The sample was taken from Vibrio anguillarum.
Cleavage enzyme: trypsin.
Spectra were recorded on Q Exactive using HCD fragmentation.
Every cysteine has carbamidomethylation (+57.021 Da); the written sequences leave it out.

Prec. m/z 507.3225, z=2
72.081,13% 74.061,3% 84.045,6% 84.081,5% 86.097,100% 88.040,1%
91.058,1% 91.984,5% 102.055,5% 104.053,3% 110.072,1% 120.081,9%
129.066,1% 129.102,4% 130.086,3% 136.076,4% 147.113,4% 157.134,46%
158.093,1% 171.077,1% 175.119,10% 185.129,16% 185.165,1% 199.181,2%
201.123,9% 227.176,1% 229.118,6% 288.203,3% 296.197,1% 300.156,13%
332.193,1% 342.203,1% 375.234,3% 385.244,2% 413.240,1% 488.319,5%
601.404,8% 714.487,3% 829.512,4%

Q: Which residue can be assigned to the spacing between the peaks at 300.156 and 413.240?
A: gap=113.084; residue=leucine or isoleucine (L/I); residue mass=113.084

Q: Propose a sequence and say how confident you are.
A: ALDIIISLR, secure, 99%

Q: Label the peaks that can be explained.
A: immonium L/I = 86.097; immonium D = 88.040; a2 = 157.134; y1-NH3 = 158.093; y1 = 175.119; b2 = 185.129; int II-CO = 199.181; int IS = 201.123; int II = 227.176; int LD = 229.118; y2 = 288.203; b3 = 300.156; int LDI = 342.203; y3 = 375.234; a4 = 385.244; b4 = 413.240; y4 = 488.319; y5 = 601.404; y6 = 714.487; y7 = 829.512